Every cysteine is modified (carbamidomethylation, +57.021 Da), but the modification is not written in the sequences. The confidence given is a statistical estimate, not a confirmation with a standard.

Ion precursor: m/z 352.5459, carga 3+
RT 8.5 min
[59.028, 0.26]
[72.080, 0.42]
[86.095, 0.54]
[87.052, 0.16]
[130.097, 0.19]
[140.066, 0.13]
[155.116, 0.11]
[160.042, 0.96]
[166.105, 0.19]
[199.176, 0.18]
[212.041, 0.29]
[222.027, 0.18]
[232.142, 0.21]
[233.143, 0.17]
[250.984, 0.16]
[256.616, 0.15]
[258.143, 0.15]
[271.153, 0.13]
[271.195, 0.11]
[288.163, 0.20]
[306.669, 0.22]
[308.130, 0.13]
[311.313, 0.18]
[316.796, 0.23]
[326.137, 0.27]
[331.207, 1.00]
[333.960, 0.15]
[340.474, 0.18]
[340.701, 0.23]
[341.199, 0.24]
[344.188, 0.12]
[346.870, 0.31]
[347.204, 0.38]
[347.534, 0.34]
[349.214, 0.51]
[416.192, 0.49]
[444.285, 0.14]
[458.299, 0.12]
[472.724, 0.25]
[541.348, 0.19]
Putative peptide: KKEEPIVGR
Est. probability: 90%
Modified residues: none
Chemical formula: C46H82N14O14
Mass error: +2.2 ppm
Explained intensity: 36%
Bonds covered: 4 of 8
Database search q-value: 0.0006
From protein: acetyl-CoA carboxytransferase (L484_023614, W9RPK5)
Position in protein: 426-434
Residues whose order the peaks leave open: K1-E4, G8-R9
Peak annotations:
  72.080 immonium V
  86.095 immonium L/I
  166.105 y3++
  232.142 y2
  258.143 b4++
  306.669 b5++
  331.207 y3
  346.870 precursor-NH3+++
  347.204 precursor-NH3+++ isotope
  444.285 y4
  541.348 y5

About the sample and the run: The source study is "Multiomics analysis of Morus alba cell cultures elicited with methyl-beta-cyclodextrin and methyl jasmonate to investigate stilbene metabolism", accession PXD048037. Sample organism: Morus alba. The sample: material: suspension culture cells; extract: total protein, phenol extraction, tryptic digest. The protein sample was treated with trypsin for digestion. Spectra were acquired by CID fragmentation; the instrument was 6550 iFunnel Q-TOF LC/MS.